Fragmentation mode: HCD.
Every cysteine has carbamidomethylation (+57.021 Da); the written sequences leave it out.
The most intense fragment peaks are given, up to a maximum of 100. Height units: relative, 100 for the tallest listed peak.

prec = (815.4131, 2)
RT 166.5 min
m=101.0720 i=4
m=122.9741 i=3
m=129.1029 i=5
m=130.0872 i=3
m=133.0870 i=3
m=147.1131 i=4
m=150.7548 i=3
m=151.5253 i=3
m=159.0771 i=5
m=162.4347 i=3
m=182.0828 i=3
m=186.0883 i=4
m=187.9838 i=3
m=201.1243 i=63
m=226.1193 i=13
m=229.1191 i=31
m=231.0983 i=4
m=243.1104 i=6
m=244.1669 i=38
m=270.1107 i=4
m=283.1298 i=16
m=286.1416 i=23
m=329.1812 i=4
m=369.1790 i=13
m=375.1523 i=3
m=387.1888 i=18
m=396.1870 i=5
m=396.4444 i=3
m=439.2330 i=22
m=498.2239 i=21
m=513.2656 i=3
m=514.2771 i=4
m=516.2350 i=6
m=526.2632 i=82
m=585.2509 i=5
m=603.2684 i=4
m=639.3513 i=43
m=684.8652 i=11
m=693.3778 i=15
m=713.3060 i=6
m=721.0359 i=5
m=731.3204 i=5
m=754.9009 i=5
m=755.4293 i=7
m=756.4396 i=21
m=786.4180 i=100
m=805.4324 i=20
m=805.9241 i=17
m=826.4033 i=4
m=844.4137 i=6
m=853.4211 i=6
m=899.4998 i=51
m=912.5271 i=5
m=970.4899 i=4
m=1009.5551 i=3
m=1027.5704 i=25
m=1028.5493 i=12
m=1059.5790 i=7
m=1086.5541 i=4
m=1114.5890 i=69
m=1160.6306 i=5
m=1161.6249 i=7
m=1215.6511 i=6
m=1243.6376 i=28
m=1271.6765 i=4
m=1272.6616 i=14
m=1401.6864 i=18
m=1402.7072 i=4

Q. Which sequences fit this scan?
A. DLGTESQIFISRTY
Match confidence: 99%

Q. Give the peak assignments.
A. 101.0720 [imm. Q] | 159.0771 [int. GT] | 182.0828 [y1+] | 201.1243 [a2+] | 229.1191 [b2+] | 231.0983 [int. TE] | 283.1298 [y2+] | 286.1416 [b3+] | 329.1812 [int. SQI] | 369.1790 [b4-H2O+] | 375.1523 [int. GTES] | 387.1888 [b4+] | 439.2330 [y3+] | 498.2239 [b5-H2O+] | 514.2771 [y8++] | 516.2350 [b5+] | 526.2632 [y4+] | 585.2509 [b6-H2O+] | 603.2684 [b6+] | 639.3513 [y5+] | 713.3060 [b7-H2O+] | 731.3204 [b7+] | 786.4180 [y6+] | 826.4033 [b8-H2O+] | 844.4137 [b8+] | 899.4998 [y7+] | 1009.5551 [y8-H2O+] | 1027.5704 [y8+] | 1086.5541 [b10-H2O+] | 1114.5890 [y9+] | 1243.6376 [y10+] | 1401.6864 [y12+]

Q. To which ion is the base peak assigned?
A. m/z 786.4180 is assigned as y6+, that is, the last 6 residues (FISRTY), charge 1+.

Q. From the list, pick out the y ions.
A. y1, y2, y3, y4, y5, y6, y7, y8, y9, y10 and y12.